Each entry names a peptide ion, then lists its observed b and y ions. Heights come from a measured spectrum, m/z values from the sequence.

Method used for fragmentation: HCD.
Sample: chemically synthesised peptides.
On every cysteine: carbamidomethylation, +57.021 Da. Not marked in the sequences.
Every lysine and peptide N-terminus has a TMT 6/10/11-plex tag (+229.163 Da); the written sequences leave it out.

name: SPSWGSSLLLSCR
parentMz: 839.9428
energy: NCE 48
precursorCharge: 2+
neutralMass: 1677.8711
peakList:
- [175.119, 960, "y1"]
- [317.202, 1000, "b1"]
- [335.150, 200, "y2"]
- [422.182, 210, "y3"]
- [501.287, 430, "b3"]
- [535.266, 170, "y4"]
- [648.350, 110, "y5"]
- [687.366, 330, "b4"]
- [744.388, 170, "b5"]
- [761.434, 60, "y6"]
- [831.420, 260, "b6"]
- [848.466, 90, "y7"]
- [918.452, 270, "b7"]
- [992.519, 100, "y9"]
- [1031.536, 100, "b8"]
- [1362.683, 50, "y12"]

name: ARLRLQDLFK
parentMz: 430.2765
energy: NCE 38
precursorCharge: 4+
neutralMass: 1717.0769
peakList:
- [229.158, 30, "b2(2+)"]
- [242.836, 30, "b4(3+)"]
- [262.176, 20, "y2(2+)"]
- [323.217, 70, "b6(3+)"]
- [361.559, 1000, "b7(3+)"]
- [363.750, 30, "b4(2+)"]
- [376.276, 520, "y1"]
- [399.254, 40, "b8(3+)"]
- [420.292, 120, "b5(2+)"]
- [448.277, 10, "b9(3+)"]
- [484.322, 50, "b6(2+)"]
- [523.344, 330, "y2"]
- [541.835, 230, "b7(2+)"]
- [598.377, 30, "b8(2+)"]
- [636.428, 70, "y3"]
- [671.911, 20, "b9(2+)"]

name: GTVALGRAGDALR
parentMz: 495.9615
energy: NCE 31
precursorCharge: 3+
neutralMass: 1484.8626
peakList:
- [175.119, 340, "y1"]
- [287.192, 10, "b1"]
- [288.203, 20, "y2"]
- [359.240, 450, "y3"]
- [388.239, 30, "b2"]
- [408.228, 10, "y8(2+)"]
- [442.779, 110, "b7(2+)"]
- [474.267, 20, "y4"]
- [478.298, 10, "b8(2+)"]
- [487.308, 120, "b3"]
- [500.288, 10, "y10(2+)"]
- [506.809, 10, "b9(2+)"]
- [531.289, 90, "y5"]
- [549.823, 20, "y11(2+)"]
- [558.345, 280, "b4"]
- [564.322, 1000, "b10(2+)"]
- [599.841, 370, "b11(2+)"]
- [600.346, 210, "y12(2+)"]
- [602.326, 160, "y6"]
- [656.383, 380, "b12(2+)"]
- [671.429, 70, "b5"]
- [728.450, 30, "b6"]

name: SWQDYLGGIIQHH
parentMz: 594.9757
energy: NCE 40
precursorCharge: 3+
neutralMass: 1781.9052
peakList:
- [156.077, 270, "y1"]
- [267.643, 20, "y4(2+)"]
- [293.136, 150, "y2"]
- [317.202, 120, "b1"]
- [352.696, 10, "y6(2+)"]
- [421.194, 50, "y3"]
- [503.282, 150, "b2"]
- [534.278, 90, "y4"]
- [631.340, 110, "b3"]
- [647.362, 10, "y5"]
- [704.384, 30, "y6"]
- [746.367, 1000, "b4"]
- [761.405, 130, "y7"]
- [874.489, 20, "y8"]
- [909.430, 150, "b5"]
- [1136.557, 20, "b8"]